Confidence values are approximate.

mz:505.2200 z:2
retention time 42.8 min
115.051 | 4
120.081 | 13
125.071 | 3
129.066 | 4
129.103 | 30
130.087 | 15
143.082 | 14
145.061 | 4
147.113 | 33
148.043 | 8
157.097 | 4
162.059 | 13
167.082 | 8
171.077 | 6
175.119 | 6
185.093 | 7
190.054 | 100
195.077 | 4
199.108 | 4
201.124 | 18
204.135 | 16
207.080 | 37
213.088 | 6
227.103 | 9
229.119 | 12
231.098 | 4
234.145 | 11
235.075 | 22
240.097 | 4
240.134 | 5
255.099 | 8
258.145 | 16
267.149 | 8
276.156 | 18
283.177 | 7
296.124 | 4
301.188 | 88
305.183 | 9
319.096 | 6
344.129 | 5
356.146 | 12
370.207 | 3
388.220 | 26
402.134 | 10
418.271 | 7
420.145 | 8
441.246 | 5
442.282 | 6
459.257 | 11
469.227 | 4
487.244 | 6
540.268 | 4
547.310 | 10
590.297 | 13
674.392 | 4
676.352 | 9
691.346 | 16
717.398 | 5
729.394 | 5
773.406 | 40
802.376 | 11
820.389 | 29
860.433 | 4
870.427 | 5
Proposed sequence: (ac)-M(ox)ETMASPGK [0.99]
Modifications: acetylation on the N-terminus and oxidation on M1; Theoretical neutral mass: 1008.4256 Da; Precursor mass error: -0.2 ppm; From protein: Importin subunit alpha-7 (KPNA6, O60684); Location: 1-9; Protein's organism: Homo sapiens; Residues whose order the peaks leave open: none
Peak identities:
115.051 | 4 <unknown>
120.081 | 13 <unknown>
125.071 | 3 <unknown>
129.066 | 4 <unknown>
129.103 | 30 <y1-H2O>
130.087 | 15 <y1-NH3>
143.082 | 14 <unknown>
145.061 | 4 <unknown>
147.113 | 33 <y1>
148.043 | 8 <unknown>
157.097 | 4 <internal SP-CO>
162.059 | 13 <a1>
167.082 | 8 <internal SP-H2O>
171.077 | 6 <unknown>
175.119 | 6 <unknown>
185.093 | 7 <internal SP>
190.054 | 100 <b1>
195.077 | 4 <unknown>
199.108 | 4 <unknown>
201.124 | 18 <unknown>
204.135 | 16 <y2>
207.080 | 37 <unknown>
213.088 | 6 <internal ET-H2O>
227.103 | 9 <unknown>
229.119 | 12 <unknown>
231.098 | 4 <internal ET>
234.145 | 11 <unknown>
235.075 | 22 <unknown>
240.097 | 4 <unknown>
240.134 | 5 <unknown>
255.099 | 8 <b2-CH4SO>
258.145 | 16 <unknown>
267.149 | 8 <unknown>
276.156 | 18 <unknown>
283.177 | 7 <y3-H2O>
296.124 | 4 <unknown>
301.188 | 88 <y3>
305.183 | 9 <unknown>
319.096 | 6 <b2>
344.129 | 5 <unknown>
356.146 | 12 <b3-CH4SO>
370.207 | 3 <y4-H2O>
388.220 | 26 <y4>
402.134 | 10 <b3-H2O>
418.271 | 7 <unknown>
420.145 | 8 <b3>
441.246 | 5 <y5-H2O>
442.282 | 6 <unknown>
459.257 | 11 <y5>
469.227 | 4 <unknown>
487.244 | 6 <unknown>
540.268 | 4 <unknown>
547.310 | 10 <unknown>
590.297 | 13 <y6>
674.392 | 4 <unknown>
676.352 | 9 <unknown>
691.346 | 16 <y7>
717.398 | 5 <unknown>
729.394 | 5 <unknown>
773.406 | 40 <unknown>
802.376 | 11 <y8-H2O>
820.389 | 29 <y8>
860.433 | 4 <unknown>
870.427 | 5 <unknown>

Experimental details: Sample organism: Homo sapiens. Experimental condition: strain: HEK293T; material: cells; method: Q Exactive, data-dependent MS/MS. The digesting enzyme was trypsin. Precursor fragmentation: HCD.